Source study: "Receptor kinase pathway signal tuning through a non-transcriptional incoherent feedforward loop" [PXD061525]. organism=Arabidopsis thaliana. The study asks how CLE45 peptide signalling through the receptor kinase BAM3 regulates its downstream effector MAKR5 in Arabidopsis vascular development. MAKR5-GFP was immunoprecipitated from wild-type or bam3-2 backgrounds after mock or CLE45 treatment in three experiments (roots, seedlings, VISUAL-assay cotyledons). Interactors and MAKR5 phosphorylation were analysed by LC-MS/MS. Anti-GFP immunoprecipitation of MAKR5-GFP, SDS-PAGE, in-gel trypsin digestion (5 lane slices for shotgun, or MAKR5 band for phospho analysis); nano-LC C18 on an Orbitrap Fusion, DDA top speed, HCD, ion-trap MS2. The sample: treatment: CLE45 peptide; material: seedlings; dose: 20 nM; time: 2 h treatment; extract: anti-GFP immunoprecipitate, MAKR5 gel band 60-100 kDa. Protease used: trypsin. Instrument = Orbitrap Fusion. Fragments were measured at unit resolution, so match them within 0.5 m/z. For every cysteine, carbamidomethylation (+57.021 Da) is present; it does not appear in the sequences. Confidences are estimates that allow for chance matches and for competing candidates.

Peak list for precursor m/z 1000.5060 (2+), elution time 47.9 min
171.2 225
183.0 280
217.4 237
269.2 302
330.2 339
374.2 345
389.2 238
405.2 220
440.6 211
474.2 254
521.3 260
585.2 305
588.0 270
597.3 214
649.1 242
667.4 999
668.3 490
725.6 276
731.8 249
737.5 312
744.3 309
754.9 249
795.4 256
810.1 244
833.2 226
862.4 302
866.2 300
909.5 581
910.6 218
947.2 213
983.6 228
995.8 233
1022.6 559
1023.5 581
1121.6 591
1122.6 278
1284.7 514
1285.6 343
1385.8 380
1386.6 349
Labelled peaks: b2-H2O (183.0), b3 (330.2), y3-H2O (405.2), a5 (474.2), b6-H2O (597.3), y5 (667.4), y5 13C (668.3), y7 (795.4), y8 (909.5), y8 13C (910.6), y9 (1022.6), y10 (1121.6), y10 13C (1122.6), y11 (1284.7), y11 13C (1285.6), y12 (1385.8), y12 13C (1386.6)
Best candidate: LSEDGLTYVINGAPFEFK
Est. probability: 0.90
Elemental formula: C93H138N20O29 | Intensity explained: 52% | Observed mass: 1998.997 Da